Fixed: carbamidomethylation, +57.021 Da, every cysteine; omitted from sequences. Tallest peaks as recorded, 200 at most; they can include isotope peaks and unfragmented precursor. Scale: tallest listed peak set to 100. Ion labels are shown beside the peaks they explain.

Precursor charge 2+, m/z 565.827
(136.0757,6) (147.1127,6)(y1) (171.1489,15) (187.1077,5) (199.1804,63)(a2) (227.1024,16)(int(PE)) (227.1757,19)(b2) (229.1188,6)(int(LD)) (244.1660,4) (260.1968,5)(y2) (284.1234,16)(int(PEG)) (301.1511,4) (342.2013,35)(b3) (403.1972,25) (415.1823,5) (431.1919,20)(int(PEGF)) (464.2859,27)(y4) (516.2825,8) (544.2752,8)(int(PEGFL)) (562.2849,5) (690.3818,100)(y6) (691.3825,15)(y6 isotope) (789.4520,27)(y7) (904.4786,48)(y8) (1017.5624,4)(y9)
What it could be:
1. ILDVPEGFLK (confidence 99%)
Modifications: none
Elemental formula: C54H87N11O15
Share of listed intensity explained: 84%
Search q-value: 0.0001

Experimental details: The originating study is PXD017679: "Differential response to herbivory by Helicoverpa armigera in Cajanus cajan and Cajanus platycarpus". The sample was taken from Cajanus cajan. Sample details: material: leaf. Proteolysis was carried out with trypsin. For these measurements the instrument was Q Exactive HF.